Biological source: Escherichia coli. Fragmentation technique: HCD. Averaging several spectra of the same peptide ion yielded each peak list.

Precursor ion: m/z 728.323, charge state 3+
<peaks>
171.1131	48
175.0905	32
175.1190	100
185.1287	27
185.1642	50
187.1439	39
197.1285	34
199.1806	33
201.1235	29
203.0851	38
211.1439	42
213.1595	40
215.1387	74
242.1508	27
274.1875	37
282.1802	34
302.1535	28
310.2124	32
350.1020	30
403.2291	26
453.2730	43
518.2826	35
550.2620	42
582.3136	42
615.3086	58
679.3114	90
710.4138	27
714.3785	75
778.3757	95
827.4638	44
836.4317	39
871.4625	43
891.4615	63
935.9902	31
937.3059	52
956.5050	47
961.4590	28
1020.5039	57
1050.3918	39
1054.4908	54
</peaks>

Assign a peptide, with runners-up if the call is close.
1) CDMVDDEELLELVEM[Oxidation]EVR [99%]

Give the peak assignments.
175.12: y1, 274.19: y2, 403.23: y3, 550.26: y4, 615.31: y5-CH4SO, 679.31: y5, 714.38: y6-CH4SO, 778.38: y6, 827.46: y7-CH4SO, 891.46: y7, 956.51: y8-CH4SO, 1020.50: y8

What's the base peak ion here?
m/z 175.1190 = y1; the last residue (R), charge 1+.

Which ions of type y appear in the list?
y1, y2, y3, y4, y5, y6, y7 and y8.